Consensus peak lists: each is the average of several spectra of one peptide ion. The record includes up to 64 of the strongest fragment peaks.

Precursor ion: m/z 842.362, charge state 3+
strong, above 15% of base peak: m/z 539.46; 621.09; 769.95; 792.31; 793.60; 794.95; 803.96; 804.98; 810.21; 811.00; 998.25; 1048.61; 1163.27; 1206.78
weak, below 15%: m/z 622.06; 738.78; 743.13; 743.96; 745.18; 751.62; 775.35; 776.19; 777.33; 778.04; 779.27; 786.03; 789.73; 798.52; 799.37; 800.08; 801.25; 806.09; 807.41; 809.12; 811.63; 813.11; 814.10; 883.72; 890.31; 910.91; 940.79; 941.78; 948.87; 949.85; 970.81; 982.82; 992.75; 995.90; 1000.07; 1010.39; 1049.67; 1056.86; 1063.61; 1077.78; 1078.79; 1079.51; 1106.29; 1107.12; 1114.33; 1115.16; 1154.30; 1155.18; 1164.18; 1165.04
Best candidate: LSNDTDNNS(+79.97)EDYPNDSYILKK (90%)
PTMs: phosphorylation on S9; Molecular formula: C103H158N27O45P; Theoretical neutral mass: 2524.0643 Da; Backbone bonds with an ion: 9 of 20
Assignments:
- y(9)(2+), 539.46
- y(10)(2+), 621.09
- y(6), 751.62
- y(15)(2+), 940.79
- y(16)(2+), 998.25
- y(17)(2+), 1048.61
- y(9), 1077.78
- y(18)(2+), 1106.29
- y(19)(2+), 1163.27
- y(20)(2+), 1206.78

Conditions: Sample origin: Plasmodium falciparum. These are CID spectra. The fragment scans are low resolution (about ±0.5 m/z).